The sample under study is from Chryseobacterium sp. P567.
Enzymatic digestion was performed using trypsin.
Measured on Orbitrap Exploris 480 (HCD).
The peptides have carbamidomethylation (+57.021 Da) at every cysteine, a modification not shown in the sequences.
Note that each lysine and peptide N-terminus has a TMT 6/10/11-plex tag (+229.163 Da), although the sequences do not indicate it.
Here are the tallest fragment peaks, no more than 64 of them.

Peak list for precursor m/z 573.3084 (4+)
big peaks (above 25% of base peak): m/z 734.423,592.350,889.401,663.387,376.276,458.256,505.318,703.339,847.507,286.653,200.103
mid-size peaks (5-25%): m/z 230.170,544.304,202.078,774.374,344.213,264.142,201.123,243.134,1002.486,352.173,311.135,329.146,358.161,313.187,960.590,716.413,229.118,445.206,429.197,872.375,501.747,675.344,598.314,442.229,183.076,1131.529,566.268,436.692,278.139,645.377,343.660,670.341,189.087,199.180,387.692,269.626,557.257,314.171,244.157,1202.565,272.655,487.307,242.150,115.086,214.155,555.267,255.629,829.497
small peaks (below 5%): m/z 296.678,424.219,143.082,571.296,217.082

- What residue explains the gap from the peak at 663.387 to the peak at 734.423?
  The separation is 71.036, consistent with alanine (A) at residue mass 71.037.

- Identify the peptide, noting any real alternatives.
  {"NNNMADLEAQLIAASEK": "99%"}

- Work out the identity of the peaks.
  internal AA-28 (115.086); internal AA (143.082); internal SE-28 (189.087); internal AQ (200.103); internal DL-28 (201.123); internal QL-28 (214.155); internal SE (217.082); internal DL (229.118); tag ion (230.170); internal QL (242.150); internal LE (243.134); y2-18(2+) (244.157); y3(2+) (296.678); internal EAQ-18 (311.135); internal AQL (313.187); internal LEA (314.171); internal EAQ (329.146); b1 (344.213); internal DLE (358.161); y1 (376.276); internal ADLE (429.197); internal LEAQ (442.229); b2 (458.256); y2-18 (487.307); y2 (505.318); a3 (544.304); b3-17 (555.267); y3 (592.350); y4-18 (645.377); y4 (663.387); a4 (675.344); b4 (703.339); y5-18 (716.413); y5 (734.423); b5 (774.374); y6-18 (829.497); y6 (847.507); b6-17 (872.375); b6 (889.401); y7 (960.590); b7 (1002.486); b8 (1131.529); b9 (1202.565)

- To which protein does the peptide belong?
  2-amino-3-ketobutyrate coenzyme A ligase (kbl, A0A1Z3VY77, Chryseobacterium indologenes), residues 155 to 171.

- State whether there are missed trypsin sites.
  None present.

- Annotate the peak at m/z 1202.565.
  mz=1202.565; ion=b9; description=the first 9 residues (NNNMADLEA), charge 1+

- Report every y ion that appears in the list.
  y1, y2, y3, y4, y5, y6 and y7.